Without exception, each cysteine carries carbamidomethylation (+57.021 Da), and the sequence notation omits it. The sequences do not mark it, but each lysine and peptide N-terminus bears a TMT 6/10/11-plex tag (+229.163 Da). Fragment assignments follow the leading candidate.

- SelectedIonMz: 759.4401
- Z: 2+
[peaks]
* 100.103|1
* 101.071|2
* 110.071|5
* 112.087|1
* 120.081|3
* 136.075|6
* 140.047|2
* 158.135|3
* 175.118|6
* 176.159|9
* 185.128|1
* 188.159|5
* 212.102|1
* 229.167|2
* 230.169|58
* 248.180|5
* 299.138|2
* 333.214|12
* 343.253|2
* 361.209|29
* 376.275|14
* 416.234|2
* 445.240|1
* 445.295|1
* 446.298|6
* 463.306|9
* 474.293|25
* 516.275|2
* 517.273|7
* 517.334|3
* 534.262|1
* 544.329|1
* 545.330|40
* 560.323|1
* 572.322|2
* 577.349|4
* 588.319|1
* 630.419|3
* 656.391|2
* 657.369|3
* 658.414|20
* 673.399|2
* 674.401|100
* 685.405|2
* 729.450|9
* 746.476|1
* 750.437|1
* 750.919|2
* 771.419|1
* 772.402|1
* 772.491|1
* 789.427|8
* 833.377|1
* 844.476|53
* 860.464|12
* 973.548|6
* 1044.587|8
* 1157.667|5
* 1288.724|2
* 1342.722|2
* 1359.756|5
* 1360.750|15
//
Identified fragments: 376.275 = y1 | 463.306 = y2 | 577.349 = y3 | 674.401 = y4 | 789.427 = y5 | 860.464 = y6 | 973.548 = y7 | 1044.587 = y8 | 1157.667 = y9 | 361.209 = b1 | 474.293 = b2 | 545.330 = b3 | 658.414 = b4 | 729.450 = b5 | 844.476 = b6 | 445.295 = y2-18 | 560.323 = y3-17 | 656.391 = y4-18 | 657.369 = y4-17 | 771.419 = y5-18 | 772.402 = y5-17 | 333.214 = a1 | 446.298 = a2 | 517.334 = a3 | 630.419 = a4 | 750.437 = p-18^2 | 750.919 = p-17^2 | 185.128 = int. LA | 212.102 = int. PN | 230.169 = tag ion
First choice: MLAIADPNSK (99%)
Modified residues: only the fixed ones; Chemical formula: C61[13C]8H118N14[15N]2O19S; Monoisotopic mass: 1516.8689 Da; Error: -2.1 ppm; Backbone bonds with an ion: 9 of 9; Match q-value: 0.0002; Protein: EF-hand domain-containing protein (NEMVEDRAFT_v1g247005, A7SRU9); Residues: 120-129; Organism: Nematostella vectensis; Neutral mass: 1516.866 Da; Residues whose order the peaks leave open: none

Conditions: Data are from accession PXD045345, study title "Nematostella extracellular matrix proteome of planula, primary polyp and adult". Taxon: Nematostella vectensis. The protease here was trypsin. Measured on Q Exactive.